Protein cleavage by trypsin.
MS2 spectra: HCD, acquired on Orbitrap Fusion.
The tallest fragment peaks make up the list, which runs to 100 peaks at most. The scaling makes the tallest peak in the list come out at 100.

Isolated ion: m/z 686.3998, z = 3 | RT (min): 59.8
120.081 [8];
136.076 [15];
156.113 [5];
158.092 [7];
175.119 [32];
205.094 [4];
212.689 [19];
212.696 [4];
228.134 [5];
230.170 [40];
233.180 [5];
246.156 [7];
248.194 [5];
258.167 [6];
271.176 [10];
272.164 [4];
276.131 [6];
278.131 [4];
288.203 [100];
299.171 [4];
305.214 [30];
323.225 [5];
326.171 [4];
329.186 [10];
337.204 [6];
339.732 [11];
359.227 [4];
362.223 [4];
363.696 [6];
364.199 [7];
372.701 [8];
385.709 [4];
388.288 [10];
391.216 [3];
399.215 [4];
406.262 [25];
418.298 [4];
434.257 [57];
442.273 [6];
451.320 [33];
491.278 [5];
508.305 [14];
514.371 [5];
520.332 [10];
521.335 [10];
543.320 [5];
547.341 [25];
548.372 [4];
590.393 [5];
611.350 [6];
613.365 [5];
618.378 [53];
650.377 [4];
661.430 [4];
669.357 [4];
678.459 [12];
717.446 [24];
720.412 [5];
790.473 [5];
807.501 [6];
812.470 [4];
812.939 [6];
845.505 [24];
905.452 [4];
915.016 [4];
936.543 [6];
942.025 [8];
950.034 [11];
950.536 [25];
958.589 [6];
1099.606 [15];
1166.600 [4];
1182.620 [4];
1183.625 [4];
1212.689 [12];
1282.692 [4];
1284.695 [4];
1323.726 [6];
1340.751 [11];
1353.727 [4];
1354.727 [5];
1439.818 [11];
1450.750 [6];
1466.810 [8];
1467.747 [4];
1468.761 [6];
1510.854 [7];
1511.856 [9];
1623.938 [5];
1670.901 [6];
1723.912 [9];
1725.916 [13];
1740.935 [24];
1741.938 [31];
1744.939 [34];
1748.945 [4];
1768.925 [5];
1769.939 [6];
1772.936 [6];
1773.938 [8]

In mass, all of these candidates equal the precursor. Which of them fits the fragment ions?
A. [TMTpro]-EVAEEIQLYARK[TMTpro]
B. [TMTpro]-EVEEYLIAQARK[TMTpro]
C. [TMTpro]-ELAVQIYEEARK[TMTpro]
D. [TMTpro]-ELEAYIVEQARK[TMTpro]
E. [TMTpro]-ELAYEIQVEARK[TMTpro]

C - [TMTpro]-ELAVQIYEEARK[TMTpro].

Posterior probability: 99%
Assignments:
* 434.257 = b1
* 618.378 = b3
* 451.320 = y1
* 305.214 = tag ion
* 406.262 = a1
* 547.341 = b2
* 717.446 = b4
* 845.505 = b5
* 1099.606 = y6
* 136.076 = immonium Y
* 678.459 = y3
* 1212.689 = y7
* 339.732 = y3++
* 1439.818 = y9
* 1340.751 = y8
* 1511.856 = y10 isotope
* 1510.854 = y10
* 1323.726 = y8-NH3
* 807.501 = y4
* 936.543 = y5
* 958.589 = b6
* 790.473 = y4-NH3
* 720.412 = y9++
* 1623.938 = y11
* 812.470 = y11++
* 299.171 = int. AVQ
* 661.430 = y3-NH3